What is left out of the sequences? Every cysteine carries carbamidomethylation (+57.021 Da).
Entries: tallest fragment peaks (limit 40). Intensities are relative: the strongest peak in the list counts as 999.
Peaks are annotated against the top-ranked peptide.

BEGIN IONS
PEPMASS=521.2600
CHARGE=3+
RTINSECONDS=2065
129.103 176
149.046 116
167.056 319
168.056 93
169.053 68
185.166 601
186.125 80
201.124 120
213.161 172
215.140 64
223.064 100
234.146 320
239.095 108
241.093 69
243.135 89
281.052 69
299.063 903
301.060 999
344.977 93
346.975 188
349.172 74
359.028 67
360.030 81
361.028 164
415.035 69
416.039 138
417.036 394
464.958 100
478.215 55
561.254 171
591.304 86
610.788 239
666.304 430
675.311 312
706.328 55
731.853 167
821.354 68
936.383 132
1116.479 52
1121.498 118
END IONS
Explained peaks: y1-H2O at 129.103 | a2 at 185.166 | b2 at 213.161 | y2 at 234.146 | y3 at 349.172 | y4 at 478.215 | y10^2 at 561.254 | y5 at 591.304 | y11^2 at 610.788 | y12-H2O^2 at 666.304 | y12^2 at 675.311 | y6 at 706.328 | y13^2 at 731.853 | y7 at 821.354 | y8 at 936.383 | y10 at 1121.498
Putative IDs:
#1 VIEVGKN[+0.9840]DDLEDSK (prob. 0.99)
PTMs: deamidation on N7
Monoisotopic mass: 1560.7519 Da
Explained intensity: 41%
Backbone bonds with an ion: 11 of 13
Protein: Protein Mdm4 (MDM4, O15151)
Residues: 275-288
Species: Homo sapiens
Order not shown by the fragments: G5-K6, S13-K14

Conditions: Origin (species): Homo sapiens. Proteolysis: trypsin. Fragmented by HCD.